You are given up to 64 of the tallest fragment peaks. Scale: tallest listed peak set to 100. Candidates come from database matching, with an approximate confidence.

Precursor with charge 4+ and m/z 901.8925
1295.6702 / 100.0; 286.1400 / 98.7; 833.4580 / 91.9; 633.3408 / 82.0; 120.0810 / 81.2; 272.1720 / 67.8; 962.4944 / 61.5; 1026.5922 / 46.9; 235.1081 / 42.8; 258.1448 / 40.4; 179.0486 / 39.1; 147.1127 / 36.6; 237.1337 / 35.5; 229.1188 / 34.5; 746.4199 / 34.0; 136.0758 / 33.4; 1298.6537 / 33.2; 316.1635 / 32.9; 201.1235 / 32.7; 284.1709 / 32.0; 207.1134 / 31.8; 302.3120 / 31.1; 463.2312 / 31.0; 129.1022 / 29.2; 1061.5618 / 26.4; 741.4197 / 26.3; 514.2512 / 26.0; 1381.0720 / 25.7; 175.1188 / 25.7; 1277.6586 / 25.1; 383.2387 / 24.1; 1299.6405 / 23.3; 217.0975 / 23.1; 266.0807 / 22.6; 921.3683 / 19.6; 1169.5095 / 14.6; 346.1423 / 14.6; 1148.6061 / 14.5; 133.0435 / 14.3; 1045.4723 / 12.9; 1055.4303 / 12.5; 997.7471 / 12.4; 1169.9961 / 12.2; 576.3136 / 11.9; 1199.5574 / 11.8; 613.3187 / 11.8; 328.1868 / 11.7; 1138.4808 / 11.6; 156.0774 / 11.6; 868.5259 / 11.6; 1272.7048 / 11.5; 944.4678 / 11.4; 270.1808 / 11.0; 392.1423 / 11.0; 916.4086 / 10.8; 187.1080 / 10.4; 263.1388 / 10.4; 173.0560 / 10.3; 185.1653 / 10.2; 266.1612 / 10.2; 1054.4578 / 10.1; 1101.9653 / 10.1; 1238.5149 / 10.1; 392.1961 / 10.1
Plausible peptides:
* DGLLDVMVGDNHAAM(ox)LC(cam)GAC(cam)GNFDGDRNNDVHK selected as M+1, fair, 70%
* DGLLDVM(ox)VGDNHAAMLC(cam)GAC(cam)GNFDGDRNNDVHK selected as M+1, speculative, 10%
The site of the modification is ambiguous.
Neutral mass: 3603.541 Da (M+1 peak)
Assigned peaks (best match):
147.1127  y1
284.1709  y2
383.2387  y3
1381.0720  y25 2+
997.7471  y27 3+
173.0560  b2
286.1400  b3
514.2512  b5
613.3187  b6
129.1022  y1-H2O
266.1612  y2-H2O
258.1448  a3
328.1868  internal LDV
346.1423  internal DVM
120.0810  imm. F
133.0435  imm. C(cam)

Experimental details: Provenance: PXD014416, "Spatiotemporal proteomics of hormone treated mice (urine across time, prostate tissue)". Derived from Mus musculus. Experimental condition: material: prostate; treatment: untreated; time: 8 weeks. Digestion: trypsin. The instrument in this experiment was Q Exactive; ions were fragmented by HCD.